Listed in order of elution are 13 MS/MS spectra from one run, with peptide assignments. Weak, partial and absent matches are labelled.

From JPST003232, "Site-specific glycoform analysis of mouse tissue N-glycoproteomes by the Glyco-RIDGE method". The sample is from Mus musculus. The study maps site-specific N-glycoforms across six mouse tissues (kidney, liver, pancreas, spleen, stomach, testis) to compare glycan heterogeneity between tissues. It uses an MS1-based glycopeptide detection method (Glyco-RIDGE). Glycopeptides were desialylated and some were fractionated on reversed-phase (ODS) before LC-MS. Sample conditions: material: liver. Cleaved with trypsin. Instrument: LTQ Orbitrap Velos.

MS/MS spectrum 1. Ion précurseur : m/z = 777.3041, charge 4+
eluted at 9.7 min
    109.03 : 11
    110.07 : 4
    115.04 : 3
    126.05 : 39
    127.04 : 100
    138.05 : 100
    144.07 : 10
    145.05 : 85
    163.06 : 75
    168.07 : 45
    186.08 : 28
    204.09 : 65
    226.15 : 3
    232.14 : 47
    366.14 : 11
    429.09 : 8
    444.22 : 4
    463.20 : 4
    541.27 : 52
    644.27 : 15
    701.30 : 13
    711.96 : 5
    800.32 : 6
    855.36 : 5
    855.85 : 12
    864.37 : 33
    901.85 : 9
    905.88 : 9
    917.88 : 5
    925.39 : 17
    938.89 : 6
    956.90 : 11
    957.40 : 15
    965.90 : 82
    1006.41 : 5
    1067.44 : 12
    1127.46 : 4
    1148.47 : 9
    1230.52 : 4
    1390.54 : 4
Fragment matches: 232.14 is y2; 444.22 is y4; 541.27 is y5; 701.30 is y6; 925.39 is y8; 463.20 is y8 2+; 1127.46 is y10; 800.32 is y14 2+; 226.15 is b2; 138.05 is HexNAc fragment oxonium; 144.07 is HexNAc fragment oxonium; 168.07 is HexNAc-2H2O oxonium; 186.08 is HexNAc-H2O oxonium; 204.09 is HexNAc oxonium; 366.14 is HexHexNAc oxonium; 644.27 is Y1 3+; 711.96 is Y2 3+; 864.37 is Y0 2+; 965.90 is Y1 2+; 1067.44 is Y2 2+; 1148.47 is Y3 2+; 110.07 is immonium H
Top hit: KPC(+57.02)N(+1378.48)TSDSHC(+57.02)PPDGR, 90%
Modifications: carbamidomethylation on C3, an N-glycan of composition HexNAc2Hex6 on N4 and carbamidomethylation on C10; Monoisotopic mass: 3105.1908 Da; Precursor error: -1.1 ppm

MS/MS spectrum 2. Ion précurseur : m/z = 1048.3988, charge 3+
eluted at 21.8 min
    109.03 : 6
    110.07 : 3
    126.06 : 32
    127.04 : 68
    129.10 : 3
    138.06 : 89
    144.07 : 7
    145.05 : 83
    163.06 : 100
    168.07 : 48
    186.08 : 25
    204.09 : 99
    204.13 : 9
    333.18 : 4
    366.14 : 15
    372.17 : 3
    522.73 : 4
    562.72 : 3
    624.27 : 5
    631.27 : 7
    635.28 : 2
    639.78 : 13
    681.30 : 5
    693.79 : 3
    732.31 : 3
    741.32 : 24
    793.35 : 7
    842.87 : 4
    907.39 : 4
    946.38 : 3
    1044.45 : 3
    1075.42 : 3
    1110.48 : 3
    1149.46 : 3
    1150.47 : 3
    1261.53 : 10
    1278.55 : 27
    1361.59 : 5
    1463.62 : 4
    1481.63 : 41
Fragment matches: 204.13 is y2; 333.18 is y3; 635.28 is y6; 793.35 is y8; 907.39 is y9; 1044.45 is y10; 522.73 is y10 2+; 372.17 is b3; 946.38 is b9; 1075.42 is b10; 129.10 is y1-H2O; 138.06 is HexNAc fragment oxonium; 144.07 is HexNAc fragment oxonium; 168.07 is HexNAc-2H2O oxonium; 186.08 is HexNAc-H2O oxonium; 204.09 is HexNAc oxonium; 366.14 is HexHexNAc oxonium; 639.78 is Y0 2+; 741.32 is Y1 2+; 842.87 is Y2 2+; 1278.55 is Y0; 1481.63 is Y1; 110.07 is immonium H
Top hit: FSHN(+1864.63)GTC(+57.02)AAEGK, 90%
Modifications: an N-glycan of composition HexNAc2Hex9 on N4 and carbamidomethylation on C7; Monoisotopic mass: 3142.1800 Da; Precursor error: -1.7 ppm

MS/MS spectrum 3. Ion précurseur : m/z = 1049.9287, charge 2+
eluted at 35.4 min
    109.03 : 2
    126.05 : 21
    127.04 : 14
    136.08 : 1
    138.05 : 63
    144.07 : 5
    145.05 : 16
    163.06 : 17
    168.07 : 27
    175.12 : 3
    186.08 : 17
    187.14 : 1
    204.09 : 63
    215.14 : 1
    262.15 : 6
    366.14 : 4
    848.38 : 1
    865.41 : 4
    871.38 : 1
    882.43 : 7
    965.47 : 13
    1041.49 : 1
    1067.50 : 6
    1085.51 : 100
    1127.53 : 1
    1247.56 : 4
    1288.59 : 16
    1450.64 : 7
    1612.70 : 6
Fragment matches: 175.12 is y1; 262.15 is y2; 215.14 is b2; 187.14 is a2; 138.05 is HexNAc fragment oxonium; 144.07 is HexNAc fragment oxonium; 168.07 is HexNAc-2H2O oxonium; 186.08 is HexNAc-H2O oxonium; 204.09 is HexNAc oxonium; 366.14 is HexHexNAc oxonium; 882.43 is Y0; 1085.51 is Y1; 1288.59 is Y2; 1450.64 is Y3; 1612.70 is Y4; 136.08 is immonium Y
Top hit: LTYN(+1216.42)ESR, 90%
Modifications: an N-glycan of composition HexNAc2Hex5 on N4; Monoisotopic mass: 2097.8472 Da; Precursor error: -2.1 ppm

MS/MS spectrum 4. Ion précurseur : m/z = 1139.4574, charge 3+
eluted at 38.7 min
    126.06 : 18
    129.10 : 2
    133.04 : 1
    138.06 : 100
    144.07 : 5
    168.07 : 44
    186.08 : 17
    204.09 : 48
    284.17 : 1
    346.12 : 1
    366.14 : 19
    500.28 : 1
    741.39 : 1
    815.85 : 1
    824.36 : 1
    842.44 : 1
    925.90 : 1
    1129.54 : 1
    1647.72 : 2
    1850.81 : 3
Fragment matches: 284.17 is y2; 741.39 is y6; 842.44 is y7; 346.12 is b3; 129.10 is y1-H2O; 138.06 is HexNAc fragment oxonium; 144.07 is HexNAc fragment oxonium; 168.07 is HexNAc-2H2O oxonium; 186.08 is HexNAc-H2O oxonium; 204.09 is HexNAc oxonium; 366.14 is HexHexNAc oxonium; 824.36 is Y0 2+; 925.90 is Y1 2+; 1647.72 is Y0; 1850.81 is Y1; 133.04 is immonium C(cam)
Top hit: NAC(+57.02)C(+57.02)SVNTSQELHK with an N-glycan of about 1769 Da, composition not settled, 90%

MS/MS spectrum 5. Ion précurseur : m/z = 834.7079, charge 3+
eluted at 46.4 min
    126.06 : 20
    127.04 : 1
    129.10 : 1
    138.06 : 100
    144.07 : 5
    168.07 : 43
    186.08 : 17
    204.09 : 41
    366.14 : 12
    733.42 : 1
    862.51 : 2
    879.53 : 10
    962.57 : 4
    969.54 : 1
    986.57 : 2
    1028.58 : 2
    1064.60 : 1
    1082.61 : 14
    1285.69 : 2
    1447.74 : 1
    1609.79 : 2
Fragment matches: nothing assigned
Top hit: none found

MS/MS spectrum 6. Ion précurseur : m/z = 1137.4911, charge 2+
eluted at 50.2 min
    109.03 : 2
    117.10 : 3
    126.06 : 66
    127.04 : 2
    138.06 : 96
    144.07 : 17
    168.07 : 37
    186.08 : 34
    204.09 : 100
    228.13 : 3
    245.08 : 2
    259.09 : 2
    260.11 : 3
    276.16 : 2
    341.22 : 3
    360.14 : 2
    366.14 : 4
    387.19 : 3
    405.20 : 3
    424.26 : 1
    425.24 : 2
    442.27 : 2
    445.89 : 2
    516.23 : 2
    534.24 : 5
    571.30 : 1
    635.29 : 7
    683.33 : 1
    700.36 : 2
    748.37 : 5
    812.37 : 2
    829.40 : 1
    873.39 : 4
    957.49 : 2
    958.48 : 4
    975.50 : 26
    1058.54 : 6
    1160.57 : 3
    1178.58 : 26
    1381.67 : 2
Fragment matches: 276.16 is y2; 405.20 is y3; 534.24 is y4; 635.29 is y5; 748.37 is y6; 228.13 is b2; 341.22 is b3; 442.27 is b4; 571.30 is b5; 700.36 is b6; 829.40 is b7; 387.19 is y3-H2O; 516.23 is y4-H2O; 424.26 is b4-H2O; 425.24 is b4-NH3; 683.33 is b6-NH3; 812.37 is b7-NH3; 138.06 is HexNAc fragment oxonium; 144.07 is HexNAc fragment oxonium; 168.07 is HexNAc-2H2O oxonium; 186.08 is HexNAc-H2O oxonium; 204.09 is HexNAc oxonium; 366.14 is HexHexNAc oxonium; 975.50 is Y0; 1178.58 is Y1; 1381.67 is Y2; 259.09 is int(EE); 360.14 is int(TEE)
Top hit: LN(+1298.48)LTEEEK, 90%
Modifications: an N-glycan of composition HexNAc4Hex3 on N2; Monoisotopic mass: 2272.9680 Da; Precursor error: -0.2 ppm

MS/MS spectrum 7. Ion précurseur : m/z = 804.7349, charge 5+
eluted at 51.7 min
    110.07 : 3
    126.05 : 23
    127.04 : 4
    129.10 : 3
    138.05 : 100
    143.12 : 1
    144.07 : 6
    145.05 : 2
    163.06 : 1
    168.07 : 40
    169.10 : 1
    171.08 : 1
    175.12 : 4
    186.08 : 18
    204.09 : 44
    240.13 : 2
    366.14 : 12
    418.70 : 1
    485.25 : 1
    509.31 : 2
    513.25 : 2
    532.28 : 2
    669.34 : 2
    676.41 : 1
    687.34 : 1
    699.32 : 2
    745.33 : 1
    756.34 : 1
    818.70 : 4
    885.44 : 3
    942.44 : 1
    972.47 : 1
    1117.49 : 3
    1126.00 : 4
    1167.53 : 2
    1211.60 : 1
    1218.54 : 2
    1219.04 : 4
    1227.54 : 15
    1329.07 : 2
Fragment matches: 175.12 is y1; 532.28 is y5; 669.34 is y6; 942.44 is y9; 513.25 is b4; 699.32 is b5; 756.34 is b6; 485.25 is a4; 138.05 is HexNAc fragment oxonium; 144.07 is HexNAc fragment oxonium; 168.07 is HexNAc-2H2O oxonium; 186.08 is HexNAc-H2O oxonium; 204.09 is HexNAc oxonium; 366.14 is HexHexNAc oxonium; 818.70 is Y1 3+; 1126.00 is Y0 2+; 1227.54 is Y1 2+; 1329.07 is Y2 2+; 110.07 is immonium H
Top hit: VEFHWGHSNGSAGSEHSVNGR carrying about 1769 Da of N-glycan of unsettled composition, 90%

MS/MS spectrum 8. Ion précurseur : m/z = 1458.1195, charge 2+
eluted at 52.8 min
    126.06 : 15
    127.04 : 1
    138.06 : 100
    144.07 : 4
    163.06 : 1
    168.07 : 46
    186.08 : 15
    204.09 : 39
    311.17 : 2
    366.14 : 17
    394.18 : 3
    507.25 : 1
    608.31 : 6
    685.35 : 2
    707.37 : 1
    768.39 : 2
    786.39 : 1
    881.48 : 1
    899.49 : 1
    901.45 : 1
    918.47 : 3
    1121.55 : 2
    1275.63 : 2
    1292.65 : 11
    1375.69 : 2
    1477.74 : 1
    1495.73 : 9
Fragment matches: 394.18 is y3; 507.25 is y4; 608.31 is y5; 707.37 is y6; 918.47 is y8; 685.35 is b7; 786.39 is b8; 899.49 is b9; 901.45 is y8-NH3; 768.39 is b8-H2O; 881.48 is b9-H2O; 138.06 is HexNAc fragment oxonium; 144.07 is HexNAc fragment oxonium; 168.07 is HexNAc-2H2O oxonium; 186.08 is HexNAc-H2O oxonium; 204.09 is HexNAc oxonium; 366.14 is HexHexNAc oxonium; 1292.65 is Y0; 1495.73 is Y1; 311.17 is int(PNV)
Top hit: LSSSPN(+1622.58)VTISC(+57.02)K, 90%
Modifications: an N-glycan of composition HexNAc4Hex5 on N6 and carbamidomethylation on C11; Monoisotopic mass: 2914.2258 Da; Precursor error: -0.5 ppm

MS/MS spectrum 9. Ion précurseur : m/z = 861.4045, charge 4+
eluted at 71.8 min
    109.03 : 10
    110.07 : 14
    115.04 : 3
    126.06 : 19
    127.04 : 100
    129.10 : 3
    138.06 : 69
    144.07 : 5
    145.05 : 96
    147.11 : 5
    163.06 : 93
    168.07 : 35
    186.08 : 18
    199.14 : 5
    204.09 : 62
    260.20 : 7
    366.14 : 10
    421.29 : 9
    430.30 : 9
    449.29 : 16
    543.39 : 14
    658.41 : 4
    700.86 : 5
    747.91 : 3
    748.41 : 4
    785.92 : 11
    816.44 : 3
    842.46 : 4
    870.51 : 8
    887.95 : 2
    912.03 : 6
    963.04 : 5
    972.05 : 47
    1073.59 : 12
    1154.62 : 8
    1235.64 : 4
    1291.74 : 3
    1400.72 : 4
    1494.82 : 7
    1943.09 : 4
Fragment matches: 147.11 is y1; 260.20 is y2; 430.30 is y4; 543.39 is y5; 658.41 is y6; 1291.74 is y12; 199.14 is b2; 449.29 is b4; 129.10 is y1-H2O; 421.29 is a4; 138.06 is HexNAc fragment oxonium; 144.07 is HexNAc fragment oxonium; 168.07 is HexNAc-2H2O oxonium; 186.08 is HexNAc-H2O oxonium; 204.09 is HexNAc oxonium; 366.14 is HexHexNAc oxonium; 870.51 is Y0 2+; 972.05 is Y1 2+; 1073.59 is Y2 2+; 1154.62 is Y3 2+; 1235.64 is Y4 2+; 1943.09 is Y1; 110.07 is immonium H
Top hit: VVLHPN(+1702.58)HSVVDIGLIK, 90%
Modifications: an N-glycan of composition HexNAc2Hex8 on N6; Monoisotopic mass: 3441.5907 Da; Precursor error: -0.5 ppm

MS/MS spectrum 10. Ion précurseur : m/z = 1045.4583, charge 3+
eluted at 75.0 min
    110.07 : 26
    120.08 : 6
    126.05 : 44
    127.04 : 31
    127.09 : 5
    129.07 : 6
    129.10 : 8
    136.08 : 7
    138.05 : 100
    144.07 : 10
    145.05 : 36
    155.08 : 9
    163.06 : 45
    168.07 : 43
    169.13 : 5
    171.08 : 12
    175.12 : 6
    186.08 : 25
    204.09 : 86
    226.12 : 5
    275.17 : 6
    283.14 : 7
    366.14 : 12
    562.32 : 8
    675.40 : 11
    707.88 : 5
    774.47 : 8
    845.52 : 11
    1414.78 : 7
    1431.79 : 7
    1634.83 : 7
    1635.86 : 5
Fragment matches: 275.17 is y3; 562.32 is y6; 675.40 is y7; 774.47 is y8; 845.52 is y9; 129.10 is y1-H2O; 138.05 is HexNAc fragment oxonium; 144.07 is HexNAc fragment oxonium; 168.07 is HexNAc-2H2O oxonium; 186.08 is HexNAc-H2O oxonium; 204.09 is HexNAc oxonium; 366.14 is HexHexNAc oxonium; 1431.79 is Y0; 1634.83 is Y1; 129.07 is int(AG)
Top hit: QSN(+1702.58)GSIAVISSLAGK, 90%
Modifications: an N-glycan of composition HexNAc2Hex8 on N3; Monoisotopic mass: 3133.3542 Da; Precursor error: -0.4 ppm

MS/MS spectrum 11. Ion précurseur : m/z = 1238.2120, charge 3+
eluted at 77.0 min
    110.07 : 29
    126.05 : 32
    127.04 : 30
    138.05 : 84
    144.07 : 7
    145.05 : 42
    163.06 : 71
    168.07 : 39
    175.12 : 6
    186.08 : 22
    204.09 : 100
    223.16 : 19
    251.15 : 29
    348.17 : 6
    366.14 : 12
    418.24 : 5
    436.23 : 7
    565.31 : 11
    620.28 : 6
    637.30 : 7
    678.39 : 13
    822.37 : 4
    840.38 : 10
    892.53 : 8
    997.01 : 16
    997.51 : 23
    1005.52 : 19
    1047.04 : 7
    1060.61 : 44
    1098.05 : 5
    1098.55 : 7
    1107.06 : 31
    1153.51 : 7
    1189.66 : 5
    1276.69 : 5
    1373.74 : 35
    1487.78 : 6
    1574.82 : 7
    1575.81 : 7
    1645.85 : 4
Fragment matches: 175.12 is y1; 418.24 is y4; 565.31 is y5; 678.39 is y6; 892.53 is y8; 1060.61 is y10; 1189.66 is y11; 1276.69 is y12; 1373.74 is y13; 1487.78 is y14; 1574.82 is y15; 1645.85 is y16; 251.15 is b2; 436.23 is b4; 637.30 is b6; 348.17 is b3-NH3; 620.28 is b6-NH3; 223.16 is a2; 138.05 is HexNAc fragment oxonium; 144.07 is HexNAc fragment oxonium; 168.07 is HexNAc-2H2O oxonium; 186.08 is HexNAc-H2O oxonium; 204.09 is HexNAc oxonium; 366.14 is HexHexNAc oxonium; 1005.52 is Y0 2+; 1107.06 is Y1 2+; 110.07 is immonium H; 1575.81 is y15 isotope
Top hit: HLN(+1702.58)ASNPSEPATIIFTAAR, 90%
Modifications: an N-glycan of composition HexNAc2Hex8 on N3; Monoisotopic mass: 3711.6144 Da; Precursor error: -0.1 ppm

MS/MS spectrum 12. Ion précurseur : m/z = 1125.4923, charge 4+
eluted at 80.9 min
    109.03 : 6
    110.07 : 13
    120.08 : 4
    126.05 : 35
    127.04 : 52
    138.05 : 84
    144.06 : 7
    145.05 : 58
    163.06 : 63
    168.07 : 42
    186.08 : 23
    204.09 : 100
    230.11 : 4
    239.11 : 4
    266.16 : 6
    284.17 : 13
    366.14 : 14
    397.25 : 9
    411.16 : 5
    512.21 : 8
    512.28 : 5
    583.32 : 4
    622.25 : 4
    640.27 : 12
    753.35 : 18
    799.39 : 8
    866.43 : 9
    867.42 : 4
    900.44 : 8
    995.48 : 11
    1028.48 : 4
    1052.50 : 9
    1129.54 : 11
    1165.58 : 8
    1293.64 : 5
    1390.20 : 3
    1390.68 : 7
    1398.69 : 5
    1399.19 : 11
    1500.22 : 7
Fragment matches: 284.17 is y2; 397.25 is y3; 512.28 is y4; 583.32 is y5; 799.39 is y7; 900.44 is y8; 1028.48 is y9; 1129.54 is y10; 411.16 is b4; 512.21 is b5; 640.27 is b6; 753.35 is b7; 866.43 is b8; 995.48 is b9; 1052.50 is b10; 1165.58 is b11; 1293.64 is b12; 266.16 is y2-H2O; 622.25 is b6-H2O; 138.05 is HexNAc fragment oxonium; 144.06 is HexNAc fragment oxonium; 168.07 is HexNAc-2H2O oxonium; 186.08 is HexNAc-H2O oxonium; 204.09 is HexNAc oxonium; 366.14 is HexHexNAc oxonium; 1398.69 is Y0 2+; 1500.22 is Y1 2+; 230.11 is int(TQ); 239.11 is int(TH); 110.07 is immonium H; 120.08 is immonium F; 1399.19 is Y0 2+ isotope
Top hit: GDTHTQILEGLQFN(+1702.58)LTQTSEADIHK, 90%
Modifications: an N-glycan of composition HexNAc2Hex8 on N14; Monoisotopic mass: 4497.9539 Da; Precursor error: -3.1 ppm

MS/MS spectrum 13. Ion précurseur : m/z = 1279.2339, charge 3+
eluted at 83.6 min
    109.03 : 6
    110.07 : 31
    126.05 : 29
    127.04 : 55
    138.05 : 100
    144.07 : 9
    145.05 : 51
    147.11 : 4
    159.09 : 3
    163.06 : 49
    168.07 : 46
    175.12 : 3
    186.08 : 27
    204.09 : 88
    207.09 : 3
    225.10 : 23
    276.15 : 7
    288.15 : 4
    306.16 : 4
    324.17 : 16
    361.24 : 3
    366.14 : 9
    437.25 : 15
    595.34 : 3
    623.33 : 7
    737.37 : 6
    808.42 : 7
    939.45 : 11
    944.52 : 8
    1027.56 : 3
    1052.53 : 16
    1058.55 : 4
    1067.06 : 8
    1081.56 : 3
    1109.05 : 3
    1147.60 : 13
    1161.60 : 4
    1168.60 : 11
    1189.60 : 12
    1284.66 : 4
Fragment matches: 147.11 is y1; 361.24 is y3; 944.52 is y8; 1081.56 is y9; 225.10 is b2; 324.17 is b3; 437.25 is b4; 623.33 is b5; 737.37 is b6; 808.42 is b7; 939.45 is b8; 1052.53 is b9; 1189.60 is b10; 207.09 is b2-H2O; 306.16 is b3-H2O; 595.34 is a5; 1161.60 is a10; 138.05 is HexNAc fragment oxonium; 144.07 is HexNAc fragment oxonium; 168.07 is HexNAc-2H2O oxonium; 186.08 is HexNAc-H2O oxonium; 204.09 is HexNAc oxonium; 366.14 is HexHexNAc oxonium; 1067.06 is Y0 2+; 1168.60 is Y1 2+; 110.07 is immonium H; 159.09 is immonium W
Top hit: HSVLWNAMIHPLQN(+1702.58)MTLK, 90%
Modifications: an N-glycan of composition HexNAc2Hex8 on N14; Monoisotopic mass: 3834.6837 Da; Precursor error: -1.0 ppm